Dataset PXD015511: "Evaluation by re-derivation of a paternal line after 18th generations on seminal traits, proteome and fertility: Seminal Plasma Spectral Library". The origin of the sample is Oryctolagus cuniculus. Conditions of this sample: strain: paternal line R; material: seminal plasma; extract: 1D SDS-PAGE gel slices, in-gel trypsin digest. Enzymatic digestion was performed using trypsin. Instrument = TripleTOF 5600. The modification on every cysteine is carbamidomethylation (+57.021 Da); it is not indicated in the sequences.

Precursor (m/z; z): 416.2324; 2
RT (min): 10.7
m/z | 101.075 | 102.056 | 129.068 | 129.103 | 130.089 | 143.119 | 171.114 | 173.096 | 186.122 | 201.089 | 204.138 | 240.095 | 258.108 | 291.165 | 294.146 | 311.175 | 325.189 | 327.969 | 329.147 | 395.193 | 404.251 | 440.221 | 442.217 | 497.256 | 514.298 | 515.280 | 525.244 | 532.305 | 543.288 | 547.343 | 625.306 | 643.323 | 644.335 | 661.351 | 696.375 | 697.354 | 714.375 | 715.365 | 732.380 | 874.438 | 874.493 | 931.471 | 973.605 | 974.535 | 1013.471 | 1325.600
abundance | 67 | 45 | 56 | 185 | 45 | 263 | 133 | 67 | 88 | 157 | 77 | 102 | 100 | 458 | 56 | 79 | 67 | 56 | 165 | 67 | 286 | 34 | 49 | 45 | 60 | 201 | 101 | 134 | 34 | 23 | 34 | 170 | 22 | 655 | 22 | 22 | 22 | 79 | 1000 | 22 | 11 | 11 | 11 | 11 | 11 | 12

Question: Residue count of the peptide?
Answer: The peptide has 8 residues.

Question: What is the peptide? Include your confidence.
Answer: {"VAEQLSGK": 0.99}

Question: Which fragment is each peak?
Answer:
imm(E): 102.06
y1-H2O+: 129.10
y1-NH3+: 130.09
a2+: 143.12
b2+: 171.11
y2-H2O+: 186.12
internal AE: 201.09
y2+: 204.14
internal EQ: 258.11
y3+: 291.17
internal AEQ: 329.15
y4+: 404.25
y5-H2O+: 514.30
y5-NH3+: 515.28
y5+: 532.31
y6-NH3+: 644.34
y6+: 661.35
y7-H2O+: 714.38
y7-NH3+: 715.37
y7+: 732.38

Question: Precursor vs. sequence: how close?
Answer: A theoretical m/z of 416.2322 puts the error at +0.6 ppm.

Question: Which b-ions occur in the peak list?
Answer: b2.

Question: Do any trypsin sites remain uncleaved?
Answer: Count: 0.